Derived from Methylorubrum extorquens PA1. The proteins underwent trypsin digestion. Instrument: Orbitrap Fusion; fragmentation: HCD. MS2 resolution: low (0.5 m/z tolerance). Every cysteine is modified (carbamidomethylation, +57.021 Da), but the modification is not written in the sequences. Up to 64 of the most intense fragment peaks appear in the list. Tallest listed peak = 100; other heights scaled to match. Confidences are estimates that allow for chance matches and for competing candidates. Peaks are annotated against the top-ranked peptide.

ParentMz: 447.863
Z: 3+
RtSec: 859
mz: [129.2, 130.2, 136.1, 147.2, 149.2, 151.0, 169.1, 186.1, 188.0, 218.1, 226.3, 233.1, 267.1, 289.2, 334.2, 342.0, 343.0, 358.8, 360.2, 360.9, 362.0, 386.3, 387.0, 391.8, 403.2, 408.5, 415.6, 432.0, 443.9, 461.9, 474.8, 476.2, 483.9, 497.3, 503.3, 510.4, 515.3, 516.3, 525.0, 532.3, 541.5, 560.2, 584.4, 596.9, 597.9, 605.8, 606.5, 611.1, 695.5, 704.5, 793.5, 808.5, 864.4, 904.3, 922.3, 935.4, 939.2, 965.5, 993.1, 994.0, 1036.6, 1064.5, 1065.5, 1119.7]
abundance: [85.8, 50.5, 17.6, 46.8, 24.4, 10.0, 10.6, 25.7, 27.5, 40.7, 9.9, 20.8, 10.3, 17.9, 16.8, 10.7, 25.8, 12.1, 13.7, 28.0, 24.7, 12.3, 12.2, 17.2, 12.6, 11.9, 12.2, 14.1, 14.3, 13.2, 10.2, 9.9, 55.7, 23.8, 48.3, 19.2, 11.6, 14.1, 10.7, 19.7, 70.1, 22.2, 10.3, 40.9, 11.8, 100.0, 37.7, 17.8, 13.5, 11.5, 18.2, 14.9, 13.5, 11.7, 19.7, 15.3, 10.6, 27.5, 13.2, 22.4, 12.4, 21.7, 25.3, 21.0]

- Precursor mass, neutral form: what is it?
  1340.567 Da. Working: subtract the proton mass 1.00728 from the m/z, then multiply by 3.

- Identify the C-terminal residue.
  That is lysine (K).

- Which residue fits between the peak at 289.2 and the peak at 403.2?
  Here the gap is 114.0, a match for asparagine (N) with its residue mass of 114.0.

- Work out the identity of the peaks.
  147.2 y1 +K, 218.1 y2 +A, 289.2 y3 +A, 403.2 y4 +N, 695.5 y6 +YE, 483.9 y8++ +RD, 541.5 y9++ +D, 605.8 y10++ +E, 939.2 b7, 129.2 y1-H2O, 386.3 y4-NH3, 596.9 y10-H2O++, 233.1 a2, 267.1 y5++ or b4++, 515.3 b4-NH3 or y5-NH3, 532.3 b4 or y5, 136.1 Imm-Y

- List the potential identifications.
    MEDRDYENAAK - 99%

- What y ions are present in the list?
  y1, y2, y3, y4, y6, y8, y9 and y10.

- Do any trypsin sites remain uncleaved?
  Missed cleavages: 1; C-terminal to R4.